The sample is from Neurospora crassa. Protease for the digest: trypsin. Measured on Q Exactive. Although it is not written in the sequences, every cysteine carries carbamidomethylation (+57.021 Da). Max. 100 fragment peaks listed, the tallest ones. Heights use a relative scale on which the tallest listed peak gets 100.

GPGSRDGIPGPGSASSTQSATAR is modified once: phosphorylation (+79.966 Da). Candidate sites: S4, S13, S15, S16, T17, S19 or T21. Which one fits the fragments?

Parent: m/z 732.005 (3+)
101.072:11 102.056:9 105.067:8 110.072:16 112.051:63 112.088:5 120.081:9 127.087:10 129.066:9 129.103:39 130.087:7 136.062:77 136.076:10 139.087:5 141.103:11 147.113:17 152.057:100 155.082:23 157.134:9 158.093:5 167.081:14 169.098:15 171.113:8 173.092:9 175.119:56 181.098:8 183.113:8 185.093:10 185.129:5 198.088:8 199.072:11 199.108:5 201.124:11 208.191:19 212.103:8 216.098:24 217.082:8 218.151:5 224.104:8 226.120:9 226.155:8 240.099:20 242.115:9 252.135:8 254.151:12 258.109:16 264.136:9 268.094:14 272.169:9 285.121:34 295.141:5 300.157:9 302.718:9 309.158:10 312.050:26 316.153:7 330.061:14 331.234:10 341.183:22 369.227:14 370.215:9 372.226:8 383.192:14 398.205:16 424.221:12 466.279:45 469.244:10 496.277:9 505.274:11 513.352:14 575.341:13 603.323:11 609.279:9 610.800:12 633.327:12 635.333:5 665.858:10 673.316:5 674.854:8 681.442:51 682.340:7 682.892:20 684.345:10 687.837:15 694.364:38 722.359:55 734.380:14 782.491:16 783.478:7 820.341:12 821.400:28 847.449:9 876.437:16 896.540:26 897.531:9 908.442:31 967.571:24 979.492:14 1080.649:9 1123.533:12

It is on S4, making the peptide GPGS(ph)RDGIPGPGSASSTQSATAR. Supporting ion data: y15²⁺ at 687.837, b8 at 820.341 and y12 at 1123.533. Fit: S4, not S13. Putting the modification on S4 matches y15²⁺ at 687.837, y9 at 908.442 and y10 at 979.492; putting it on S15 does not. For y15²⁺ at 687.837, y9 at 908.442 and y10 at 979.492, S4 gives a match and placement on S16 gives none.

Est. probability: 0.90
What each peak is: 175.119 (y1); 505.274 (y5); 633.327 (y6); 734.380 (y7); 821.400 (y8); 908.442 (y9); 979.492 (y10); 1123.533 (y12); 610.800 (y13²⁺); 687.837 (y15²⁺); 155.082 (b2); 212.103 (b3); 820.341 (b8); 158.093 (y1-NH3); 609.279 (b7-H3PO4); 722.359 (b8-H3PO4); 876.437 (b10-H3PO4); 127.087 (a2); 198.088 (internal GSA-H2O); 216.098 (internal GSA); 224.104 (internal PGS-H2O); 242.115 (internal PGS); 252.135 (internal PGP); 309.158 (internal PGPG); 383.192 (internal DGIP); 101.072 (immonium Q); 112.088 (immonium R-NH3)